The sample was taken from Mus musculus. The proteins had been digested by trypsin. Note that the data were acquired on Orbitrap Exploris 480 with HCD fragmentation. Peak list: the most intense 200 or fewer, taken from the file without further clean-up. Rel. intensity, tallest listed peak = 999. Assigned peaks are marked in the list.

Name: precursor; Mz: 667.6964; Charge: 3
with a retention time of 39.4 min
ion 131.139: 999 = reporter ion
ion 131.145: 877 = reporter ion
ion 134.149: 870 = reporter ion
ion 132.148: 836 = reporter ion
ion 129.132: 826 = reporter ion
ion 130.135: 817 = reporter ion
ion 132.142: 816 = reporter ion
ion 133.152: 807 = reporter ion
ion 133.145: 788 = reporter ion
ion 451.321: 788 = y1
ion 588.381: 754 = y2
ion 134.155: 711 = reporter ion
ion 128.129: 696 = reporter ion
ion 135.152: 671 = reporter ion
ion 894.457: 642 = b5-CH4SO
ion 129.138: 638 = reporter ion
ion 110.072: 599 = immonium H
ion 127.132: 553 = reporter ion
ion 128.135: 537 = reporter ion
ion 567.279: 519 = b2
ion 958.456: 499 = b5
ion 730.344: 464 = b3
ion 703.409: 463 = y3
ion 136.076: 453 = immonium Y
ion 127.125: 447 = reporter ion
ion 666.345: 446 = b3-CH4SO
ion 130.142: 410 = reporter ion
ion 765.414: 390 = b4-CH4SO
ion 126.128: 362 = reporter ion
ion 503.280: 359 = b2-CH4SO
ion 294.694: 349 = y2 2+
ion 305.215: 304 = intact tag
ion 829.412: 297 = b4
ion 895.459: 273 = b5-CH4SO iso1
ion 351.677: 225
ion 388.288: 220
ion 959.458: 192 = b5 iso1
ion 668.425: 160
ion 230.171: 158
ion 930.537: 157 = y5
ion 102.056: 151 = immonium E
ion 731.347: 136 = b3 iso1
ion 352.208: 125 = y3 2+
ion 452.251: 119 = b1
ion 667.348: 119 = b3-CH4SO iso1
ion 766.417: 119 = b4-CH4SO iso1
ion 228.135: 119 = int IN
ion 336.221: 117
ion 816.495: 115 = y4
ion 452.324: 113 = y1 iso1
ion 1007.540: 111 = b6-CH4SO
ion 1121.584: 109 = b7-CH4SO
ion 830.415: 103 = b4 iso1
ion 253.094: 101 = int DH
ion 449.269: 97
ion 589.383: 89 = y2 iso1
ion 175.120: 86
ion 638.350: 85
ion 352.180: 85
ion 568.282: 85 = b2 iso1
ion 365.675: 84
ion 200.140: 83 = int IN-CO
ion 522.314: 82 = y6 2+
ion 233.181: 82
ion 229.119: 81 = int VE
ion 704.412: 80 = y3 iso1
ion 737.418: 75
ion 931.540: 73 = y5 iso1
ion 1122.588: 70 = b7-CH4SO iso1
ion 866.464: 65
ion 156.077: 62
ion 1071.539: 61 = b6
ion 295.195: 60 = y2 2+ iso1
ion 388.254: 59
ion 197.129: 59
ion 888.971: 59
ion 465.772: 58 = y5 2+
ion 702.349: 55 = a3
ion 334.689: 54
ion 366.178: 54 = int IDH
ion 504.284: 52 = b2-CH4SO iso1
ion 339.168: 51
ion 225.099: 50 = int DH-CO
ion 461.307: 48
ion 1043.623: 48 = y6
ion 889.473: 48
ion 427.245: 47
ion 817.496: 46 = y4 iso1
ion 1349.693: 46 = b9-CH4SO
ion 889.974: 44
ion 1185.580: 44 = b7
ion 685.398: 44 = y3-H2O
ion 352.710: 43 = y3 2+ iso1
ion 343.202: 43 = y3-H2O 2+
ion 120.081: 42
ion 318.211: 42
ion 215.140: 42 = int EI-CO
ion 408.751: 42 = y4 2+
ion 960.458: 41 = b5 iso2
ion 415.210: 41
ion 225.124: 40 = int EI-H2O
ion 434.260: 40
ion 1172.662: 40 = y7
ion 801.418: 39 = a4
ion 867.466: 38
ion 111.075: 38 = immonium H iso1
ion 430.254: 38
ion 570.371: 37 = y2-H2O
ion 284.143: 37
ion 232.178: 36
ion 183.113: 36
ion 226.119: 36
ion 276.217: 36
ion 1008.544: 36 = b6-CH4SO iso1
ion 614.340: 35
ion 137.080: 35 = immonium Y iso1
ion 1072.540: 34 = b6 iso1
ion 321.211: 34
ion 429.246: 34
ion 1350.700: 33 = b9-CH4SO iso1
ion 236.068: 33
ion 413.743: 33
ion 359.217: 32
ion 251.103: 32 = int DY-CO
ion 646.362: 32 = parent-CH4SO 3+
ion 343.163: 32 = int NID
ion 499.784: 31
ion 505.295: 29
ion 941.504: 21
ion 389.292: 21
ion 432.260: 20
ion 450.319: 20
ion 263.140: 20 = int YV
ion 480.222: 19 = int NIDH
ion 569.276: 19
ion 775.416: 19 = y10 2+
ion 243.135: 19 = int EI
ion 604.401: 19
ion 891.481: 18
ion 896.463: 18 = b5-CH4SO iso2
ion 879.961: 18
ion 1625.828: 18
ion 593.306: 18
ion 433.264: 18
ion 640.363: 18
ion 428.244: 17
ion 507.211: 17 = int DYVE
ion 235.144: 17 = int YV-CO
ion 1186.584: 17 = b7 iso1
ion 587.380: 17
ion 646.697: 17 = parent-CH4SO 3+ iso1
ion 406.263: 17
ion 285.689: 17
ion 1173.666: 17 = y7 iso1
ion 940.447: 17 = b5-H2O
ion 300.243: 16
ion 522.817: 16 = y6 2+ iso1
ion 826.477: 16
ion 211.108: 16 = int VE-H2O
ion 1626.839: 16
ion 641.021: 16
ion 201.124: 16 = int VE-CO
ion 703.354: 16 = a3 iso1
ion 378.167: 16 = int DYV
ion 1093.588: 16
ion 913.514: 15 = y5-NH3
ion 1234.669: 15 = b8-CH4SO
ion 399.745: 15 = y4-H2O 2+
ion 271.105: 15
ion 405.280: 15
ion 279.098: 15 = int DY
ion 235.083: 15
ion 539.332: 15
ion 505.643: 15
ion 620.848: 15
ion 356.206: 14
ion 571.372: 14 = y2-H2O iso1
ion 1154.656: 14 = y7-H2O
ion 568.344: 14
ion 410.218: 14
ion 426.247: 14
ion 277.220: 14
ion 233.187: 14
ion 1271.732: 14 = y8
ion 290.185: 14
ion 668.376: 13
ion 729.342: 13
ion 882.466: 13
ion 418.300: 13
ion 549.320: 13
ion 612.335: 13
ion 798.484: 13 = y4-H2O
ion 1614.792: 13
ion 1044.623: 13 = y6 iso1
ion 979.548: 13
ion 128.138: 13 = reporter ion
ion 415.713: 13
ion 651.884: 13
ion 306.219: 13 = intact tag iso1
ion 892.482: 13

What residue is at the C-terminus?
Lysine, symbol K.

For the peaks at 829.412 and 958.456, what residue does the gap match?
The spacing of 129.044 matches glutamate (E), whose residue mass is 129.043.

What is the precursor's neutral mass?
2000.067 Da; that is (m/z − 1.00728) times 3.

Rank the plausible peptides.
[TMTpro]-M[Oxidation]DYVEINIDHK[TMTpro]
Estimated probability: 0.99

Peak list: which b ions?
b1, b2, b3, b4, b5, b6 and b7.

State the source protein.
Vigilin (Hdlbp, Q8VDJ3), residues 435 to 445.

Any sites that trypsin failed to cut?
No.